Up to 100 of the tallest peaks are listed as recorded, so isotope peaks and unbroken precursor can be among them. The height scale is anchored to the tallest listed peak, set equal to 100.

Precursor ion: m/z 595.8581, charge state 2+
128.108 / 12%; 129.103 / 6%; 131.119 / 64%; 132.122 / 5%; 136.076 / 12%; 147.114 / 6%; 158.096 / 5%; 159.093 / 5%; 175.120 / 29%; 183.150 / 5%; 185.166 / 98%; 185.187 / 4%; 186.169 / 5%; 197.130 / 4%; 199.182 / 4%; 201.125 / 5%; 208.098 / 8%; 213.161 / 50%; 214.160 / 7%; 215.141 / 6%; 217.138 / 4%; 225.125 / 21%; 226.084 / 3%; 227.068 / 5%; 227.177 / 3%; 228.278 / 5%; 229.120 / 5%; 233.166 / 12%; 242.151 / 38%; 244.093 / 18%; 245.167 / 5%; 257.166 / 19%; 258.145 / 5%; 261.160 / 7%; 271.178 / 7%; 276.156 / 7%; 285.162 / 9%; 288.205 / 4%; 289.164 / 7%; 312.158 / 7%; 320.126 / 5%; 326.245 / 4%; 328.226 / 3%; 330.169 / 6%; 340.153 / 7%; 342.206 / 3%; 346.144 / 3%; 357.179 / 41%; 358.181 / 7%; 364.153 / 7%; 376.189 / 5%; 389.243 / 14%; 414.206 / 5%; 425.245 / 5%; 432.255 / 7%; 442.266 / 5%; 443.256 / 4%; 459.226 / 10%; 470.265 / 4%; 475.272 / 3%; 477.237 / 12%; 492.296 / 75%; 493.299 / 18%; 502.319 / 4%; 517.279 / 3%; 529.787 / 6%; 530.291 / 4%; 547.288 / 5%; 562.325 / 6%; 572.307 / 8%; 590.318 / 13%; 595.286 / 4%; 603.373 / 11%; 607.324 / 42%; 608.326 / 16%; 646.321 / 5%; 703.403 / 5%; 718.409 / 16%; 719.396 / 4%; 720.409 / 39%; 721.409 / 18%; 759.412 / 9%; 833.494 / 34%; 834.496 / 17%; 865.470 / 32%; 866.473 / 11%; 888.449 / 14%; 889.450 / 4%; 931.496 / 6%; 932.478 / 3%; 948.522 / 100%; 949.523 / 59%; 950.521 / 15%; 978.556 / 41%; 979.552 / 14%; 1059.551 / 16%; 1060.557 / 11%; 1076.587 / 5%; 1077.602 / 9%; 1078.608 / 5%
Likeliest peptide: IVLFDTLIEK, 99%
Calculated mass: 1189.6958 Da | Error: +4.9 ppm | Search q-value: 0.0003 | Protein: CAAX prenyl protease (101739205, A0A8R2AMI0) | Protein's organism: Bombyx mori | Precursor neutral mass: 1189.702 Da | Order not fixed by the main ion series: I1-V2, F4-D5, T6-L7
Fragment annotation:
129.103 y1-H2O
147.114 y1
185.166 a2
186.169 a2 M+1
213.161 b2
258.145 y2-H2O
276.156 y2
312.158 int(DTL-H2O)
326.245 b3
328.226 int(TLI)
330.169 int(DTL)
346.144 int(FDT-H2O)
364.153 int(FDT)
376.189 int(LFD)
389.243 y3
443.256 int(DTLI)
477.237 int(LFDT)
603.373 y5
865.470 y7
866.473 y7 M+1
978.556 y8
979.552 y8 M+1
Probable co-eluting peptide: LQDLLDGFIR/2 at m/z 595.33, with y1 175.120, b2 242.151, y2 288.205, b3 357.179, b4 470.265, y4 492.296, y5 607.324, y6 720.409, y7 833.494, y8 948.522

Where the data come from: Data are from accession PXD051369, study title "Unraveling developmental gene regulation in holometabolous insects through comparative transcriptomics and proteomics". Species sampled: Bombyx mori. Conditions of this sample: material: whole animal; time: egg, freshly laid (white); stage: egg. The digestion used trypsin. Which instrument and fragmentation? Orbitrap Exploris 480 and HCD.